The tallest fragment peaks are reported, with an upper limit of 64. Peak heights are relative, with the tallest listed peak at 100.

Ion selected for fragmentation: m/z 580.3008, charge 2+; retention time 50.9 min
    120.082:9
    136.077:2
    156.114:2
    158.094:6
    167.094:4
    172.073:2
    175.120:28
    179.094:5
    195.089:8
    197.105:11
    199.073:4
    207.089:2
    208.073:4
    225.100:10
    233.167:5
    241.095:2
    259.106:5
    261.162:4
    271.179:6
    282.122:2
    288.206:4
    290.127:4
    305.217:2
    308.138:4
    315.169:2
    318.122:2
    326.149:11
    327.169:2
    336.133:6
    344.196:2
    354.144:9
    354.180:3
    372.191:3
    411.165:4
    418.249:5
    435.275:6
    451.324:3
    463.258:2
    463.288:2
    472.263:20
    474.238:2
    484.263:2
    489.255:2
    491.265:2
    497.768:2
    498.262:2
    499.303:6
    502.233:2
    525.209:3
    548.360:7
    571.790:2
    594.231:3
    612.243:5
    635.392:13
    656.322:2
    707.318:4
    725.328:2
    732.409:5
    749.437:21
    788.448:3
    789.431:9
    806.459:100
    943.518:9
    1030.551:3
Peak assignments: y(1) 175.12, y(2) 288.21, y(3) 435.28, y(4) 548.36, y(5) 635.39, y(6) 749.44, y(7) 806.46, y(8) 943.52, y(8)²⁺ 472.26, y(9) 1030.55, b(3) 354.14, b(4) 411.17, b(5) 525.21, b(6) 612.24, b(7) 725.33, y(1)-NH3 158.09, y(2)-NH3 271.18, y(3)-NH3 418.25, y(6)-NH3 732.41, y(7)-H2O 788.45, y(7)-NH3 789.43, y(8)-H2O²⁺ 463.26, b(2)-H2O 199.07, b(3)-H2O 336.13, b(6)-H2O 594.23, b(7)-H2O 707.32, a(3) 326.15, precursor-NH3²⁺ 571.79, internal-HG-CO 167.09, internal-GN 172.07, internal-HG 195.09, internal-SH-CO 197.11, internal-SH-H2O 207.09, internal-SH 225.10, internal-LF-CO 233.17, internal-GNS-H2O 241.10, internal-GNS 259.11, internal-LF 261.16, internal-SHG 282.12, internal-NSL 315.17, internal-GNSL 372.19, F immonium 120.08
Best match: [+42.0106]-SSHGNSLFLR
Confidence: 0.99
PTMs: acetylation on the N-terminus
Elemental formula: C50H78N16O16
Precursor mass error: +7.6 ppm
Explained intensity: 87%
Cleavages seen: 9 of 9
Protein's organism: Mus musculus
Neutral mass: 1158.587 Da
Order not fixed by the main ion series: none

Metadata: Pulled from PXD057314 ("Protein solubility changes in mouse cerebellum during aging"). Derived from Mus musculus. Conditions of this sample: run type: fraction series; material: cerebellum; fraction: 42. Proteins were subjected to digestion with trypsin. Note that the data were acquired on Orbitrap Exploris 480 with HCD fragmentation.